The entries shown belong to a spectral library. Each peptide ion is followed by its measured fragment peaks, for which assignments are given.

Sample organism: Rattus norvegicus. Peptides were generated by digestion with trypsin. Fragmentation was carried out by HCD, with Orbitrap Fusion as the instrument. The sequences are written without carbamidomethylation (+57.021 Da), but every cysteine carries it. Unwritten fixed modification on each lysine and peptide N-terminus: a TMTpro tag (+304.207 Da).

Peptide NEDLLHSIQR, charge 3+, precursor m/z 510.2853
156.077 2
158.092 3 y1-NH3
166.061 4
173.129 5 internal-SI-CO
173.499 10
175.119 29 y1
199.180 2
201.123 2 internal-SI
223.155 3 internal-LH-CO
225.098 11 internal-HS
230.170 5
233.180 2
234.124 3
251.150 7 internal-LH
265.156 2
266.140 2
268.140 3
269.125 5
279.154 6
286.151 11 y2-NH3
290.161 2
291.646 3
303.178 8 y2
305.215 8 whole tag
311.675 13 y5-H2O^2
320.172 3 internal-LHS-H2O
320.680 31 y5^2
322.241 4
323.225 5
338.182 6 internal-LHS
399.235 3 y3-NH3
416.262 13 y3
419.258 15 b1
420.241 8
425.262 4
451.320 11
466.241 3 internal-HSIQ
485.283 2 y4-H2O
486.267 3 y4-NH3
503.294 73 y4
513.278 3
520.305 4 a2
548.300 18 b2
557.300 9 b7^2
564.404 2
619.337 2
622.343 4 y5-H2O
623.326 6 y5-NH3
629.368 2
640.353 63 y5
646.301 2 b3-NH3
662.325 3
663.327 100 b3
748.417 7 a4
753.437 17 y6
776.411 34 b4
859.480 4
861.499 4 a5
863.495 3
865.499 3
866.521 6 y7
889.495 12 b5
981.547 5 y8
1110.590 3 y9
How sure: secure

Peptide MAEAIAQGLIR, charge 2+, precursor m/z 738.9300
156.113 3
158.092 5 y1-NH3
173.497 5
173.502 6
175.119 41 y1
200.103 3
230.170 16
232.177 4
233.180 4
257.124 6 internal-AQG
271.176 9 y2-NH3
272.124 3 internal-AEA
288.203 4 y2
299.171 4 internal-QGL
305.215 15 whole tag
322.187 3
354.190 5
370.209 4 internal-IAQG
401.287 3 y3
408.260 9 a1
410.731 7
418.299 6
436.255 25 b1
441.282 3 y4-NH3
446.250 6
451.320 9
458.309 8 y4
507.292 7 b2
538.790 10
569.340 3 y5-NH3
586.367 5 y5
608.339 3 a3
622.858 3
636.335 15 b3
657.404 10 y6
679.377 3 a4
707.372 34 b4
729.926 4 p-H2O^2
770.488 6 y7
792.462 3 a5
820.456 20 b5
841.526 28 y8
891.493 15 b6
970.567 7 y9
1019.552 5 b7
1041.605 23 y10
1076.573 8 b8
1172.645 8
1189.653 3 b9
1229.665 3
1245.680 3
1247.690 12
1298.692 4
1299.695 5
1301.705 3
1303.712 6
1304.711 15
1315.717 26
1316.717 41
1320.731 37
1321.734 100
1322.735 100
1345.719 3
1349.729 5
How sure: secure

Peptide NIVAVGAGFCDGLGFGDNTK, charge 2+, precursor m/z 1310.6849
138.055 3
146.339 2
148.147 2
153.219 2
162.444 3
168.680 3
173.498 41
173.503 19
175.119 3
177.301 3
179.170 4
188.707 3
189.294 3
192.924 2
195.050 3
223.117 3
230.170 18
233.180 15
239.631 3
305.214 20 whole tag
322.820 4
340.780 3
365.224 3
376.252 4
388.288 6
391.262 9 a1
404.053 3
419.257 88 b1
420.241 8
451.320 42 y1
497.092 3
498.865 3
504.346 38 a2
506.334 4
532.341 76 b2
534.899 3
548.371 3
552.368 17 y2
577.495 3
603.415 16 a3
631.410 93 b3
666.410 35 y3
674.451 5 a4
702.447 100 b4
773.522 5 a5
781.438 8 y4
801.515 31 b5
838.458 20 y5
858.537 18 b6
929.574 10 b7
930.576 11 b7 isotope
974.703 3
985.527 12 y6
986.594 5 b8
1025.537 4
1027.341 3
1042.548 22 y7
1075.587 4
1156.637 4
1212.657 12 y9
1408.715 5 b11
1527.963 4
1875.411 5
1940.959 4
How sure: secure

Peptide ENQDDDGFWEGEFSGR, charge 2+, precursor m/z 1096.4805
120.081 5 Imm-F
138.055 3
158.092 4 y1-NH3
159.092 10 Imm-W
173.497 7
173.502 7
175.119 10 y1
215.114 2 y2-NH3
230.170 17
232.140 3 y2
233.180 5
279.134 6
284.135 2
302.146 5 y3-NH3
305.214 14 whole tag
316.129 3 internal-WE
319.172 6 y3
388.288 3
406.262 11 a1
434.257 52 b1
449.214 3 y4-NH3
451.320 14
458.943 2
466.241 21 y4
519.346 4
547.341 20
548.299 5 b2
550.388 4
564.404 2
579.379 4
604.362 5
630.379 7
648.389 41
652.305 35 y6
675.399 3
676.359 5 b3
691.431 11
701.415 19
719.426 100
763.475 3
781.348 5 y7
790.499 19
791.385 8 b4
800.485 2
818.494 78
845.579 4
906.412 4 b5
967.428 7 y8
1008.089 7
1021.439 12 b6
1032.590 3
1040.092 5
1078.461 5 b7
1087.472 3 p-H2O^2
1087.967 5 p-NH3^2
1114.496 3 y9
1153.504 3 y10-H2O
1171.516 50 y10
1197.537 4 a8
1225.530 8 b8
1286.544 17 y11
1401.570 10 y12
1516.587 3 y13
1758.700 3 y15
How sure: secure

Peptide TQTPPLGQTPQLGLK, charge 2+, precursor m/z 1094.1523
173.497 16
173.502 28
179.169 3
226.118 9 internal-PQ
230.170 27
232.177 5
233.180 9
305.214 18 whole tag
308.197 8 internal-PPL
362.236 4
365.218 6 internal-PPLG
378.267 7 a1
388.251 5
388.288 4
396.224 7 internal-PLGQ
406.262 31 b1
420.242 3
423.288 4
451.320 66 y1
493.277 16 internal-PPLGQ
506.326 11 a2
509.307 3 internal-PQLGL
516.310 13 b2-H2O
534.321 63 b2
550.299 4
550.334 4
564.404 15 y2
566.329 7
576.314 7
591.342 21
591.378 4
594.324 21 internal-PPLGQT
607.373 28 a3
617.357 20 b3-H2O
621.425 52 y3
634.366 4
635.368 100 b3
688.391 4
704.426 3 a4
714.411 4 b4-H2O
732.420 6 b4
734.509 25 y4
776.973 45 y12^2
798.486 3
819.435 7
904.523 4
914.562 8 a6
932.521 5
935.494 8
942.558 8 b6
959.565 4
959.620 77 y6
999.578 8 b7
1060.667 17 y7
1074.632 3
1127.638 12 b8
1188.735 4 y8
1200.692 5 a9
1228.687 13 b9
1245.746 8 y9
1395.812 4
1397.817 4
1455.882 7 y11
1552.937 27 y12
How sure: secure

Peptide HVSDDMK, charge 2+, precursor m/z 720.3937
120.081 2
173.150 3
173.499 13
175.119 4
179.170 4
209.140 2
230.170 34
232.177 5
233.180 16
237.134 5
248.194 7
251.204 5
258.167 3
272.164 2
305.214 36 whole tag
323.225 6
348.256 15
354.704 9
366.268 3
388.251 2
388.288 7
406.262 4
414.278 42 a1
441.270 3
442.273 100 b1
451.320 36 y1
513.347 14 a2
522.357 3
541.342 40 b2
554.220 3
582.360 45 y2
628.374 10 b3
656.379 3
690.448 2
697.388 31 y3
711.389 3 p-H2O^2
739.310 3
743.401 30 b4
812.414 9 y4
838.379 4
840.417 2 b5-H2O
858.428 40 b5
899.447 37 y5
976.439 2
980.454 3
989.468 8 b6
998.515 26 y6
1007.481 4
1047.468 2
1117.506 2
1129.550 3
1135.572 12
1192.598 2
1208.612 3
1210.617 9
1260.633 4
1261.622 7
1264.642 3
1266.641 7
1278.646 21
1279.646 34
1282.655 19
1283.659 28
1284.663 34
How sure: secure